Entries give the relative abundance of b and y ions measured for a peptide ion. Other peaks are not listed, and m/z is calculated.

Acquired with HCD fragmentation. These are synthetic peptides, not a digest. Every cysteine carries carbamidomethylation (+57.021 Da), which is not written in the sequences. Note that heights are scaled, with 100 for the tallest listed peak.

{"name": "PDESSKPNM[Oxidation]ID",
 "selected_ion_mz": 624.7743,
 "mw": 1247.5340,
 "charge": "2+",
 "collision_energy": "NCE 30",
 "mz": [134.04, 213.09, 247.13, 342.13, 394.16, 429.16, 501.71, 516.19, 558.26, 605.26, 644.29, 733.35, 820.39, 855.38, 907.42, 1002.42, 1036.46, 1151.49],
 "intensity": [8, 100, 22, 57, 7, 29, 60, 19, 39, 65, 31, 11, 19, 6, 41, 20, 44, 60],
 "ann": ["y1+", "b2+", "y2+", "b3+", "y3+", "b4+", "b9++", "b5+", "b10++", "y5+", "b6+", "y6+", "y7+", "b8+", "y8+", "b9+", "y9+", "y10+"]}

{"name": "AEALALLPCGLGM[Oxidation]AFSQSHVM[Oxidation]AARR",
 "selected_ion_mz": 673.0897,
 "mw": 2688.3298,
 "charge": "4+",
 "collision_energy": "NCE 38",
 "mz": [175.12, 201.09, 272.12, 315.17, 385.21, 428.73, 456.25, 472.25, 473.29, 536.28, 569.33, 579.79, 620.33, 637.63, 653.33, 669.98, 682.41, 688.85, 745.37, 762.36, 790.87, 847.42, 875.93, 955.94, 1004.47, 1117.55],
 "intensity": [46, 100, 86, 2, 26, 3, 31, 3, 3, 3, 20, 11, 4, 2, 15, 24, 3, 18, 5, 4, 20, 4, 16, 12, 13, 2],
 "ann": ["y1+", "b2+", "b3+", "y8+++", "b4+", "y7++", "b5+", "y8++", "y4+", "y9++", "b6+", "y10++", "y5+", "y17+++", "y11++", "y18+++", "b7+", "y12++", "y20+++", "y13++", "y14++", "y15++", "y16++", "y17++", "y18++", "y20++"]}

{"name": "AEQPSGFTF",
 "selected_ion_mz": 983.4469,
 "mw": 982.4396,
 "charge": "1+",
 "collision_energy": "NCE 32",
 "mz": [166.09, 201.09, 267.13, 329.15, 414.20, 426.20, 471.22, 513.23, 558.26, 570.25, 655.31, 717.32, 783.37, 818.37],
 "intensity": [3, 24, 26, 32, 4, 3, 5, 1, 3, 5, 100, 11, 3, 3],
 "ann": ["y1+", "b2+", "y2+", "b3+", "y3+", "b4+", "y4+", "b5+", "y5+", "b6+", "y6+", "b7+", "y7+", "b8+"]}

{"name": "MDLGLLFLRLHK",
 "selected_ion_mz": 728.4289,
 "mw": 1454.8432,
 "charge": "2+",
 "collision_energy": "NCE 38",
 "mz": [147.11, 247.07, 284.17, 360.16, 397.26, 417.18, 530.26, 553.36, 666.44, 813.51, 926.59, 1039.68, 1059.60, 1096.70, 1209.78, 1324.81],
 "intensity": [73, 81, 15, 19, 8, 36, 13, 24, 19, 84, 100, 25, 12, 63, 21, 10],
 "ann": ["y1+", "b2+", "y2+", "b3+", "y3+", "b4+", "b5+", "y4+", "y5+", "y6+", "y7+", "y8+", "b9+", "y9+", "y10+", "y11+"]}

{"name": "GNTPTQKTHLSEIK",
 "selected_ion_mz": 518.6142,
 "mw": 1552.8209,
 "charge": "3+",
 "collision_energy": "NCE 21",
 "mz": [147.11, 172.07, 260.20, 273.12, 476.27, 483.24, 539.79, 589.36, 592.84, 641.36, 647.82, 691.89, 704.36],
 "intensity": [6, 17, 49, 23, 3, 9, 6, 6, 3, 100, 57, 23, 9],
 "ann": ["y1+", "b2+", "y2+", "b3+", "y4+", "b9++", "b10++", "y5+", "y10++", "y11++", "b12++", "y12++", "b13++"]}

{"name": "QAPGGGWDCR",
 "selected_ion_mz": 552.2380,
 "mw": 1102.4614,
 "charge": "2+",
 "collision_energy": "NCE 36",
 "mz": [175.12, 200.10, 297.16, 335.15, 450.18, 452.69, 636.26, 693.28, 750.30, 807.32, 904.37, 975.41],
 "intensity": [10, 13, 2, 82, 9, 41, 5, 11, 32, 95, 100, 2],
 "ann": ["y1+", "b2+", "b3+", "y2+", "y3+", "y8++", "y4+", "y5+", "y6+", "y7+", "y8+", "y9+"]}

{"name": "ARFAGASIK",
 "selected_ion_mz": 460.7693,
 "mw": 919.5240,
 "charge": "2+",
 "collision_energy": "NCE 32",
 "mz": [147.11, 228.15, 260.20, 273.67, 287.66, 331.17, 347.23, 418.27, 446.25, 475.29, 503.27, 546.32, 574.31, 661.34, 693.39, 774.43],
 "intensity": [52, 3, 10, 2, 2, 4, 4, 2, 2, 3, 6, 11, 25, 100, 8, 29],
 "ann": ["y1+", "b2+", "y2+", "y6++", "b6++", "b7++", "y3+", "y4+", "b4+", "y5+", "b5+", "y6+", "b6+", "b7+", "y7+", "b8+"]}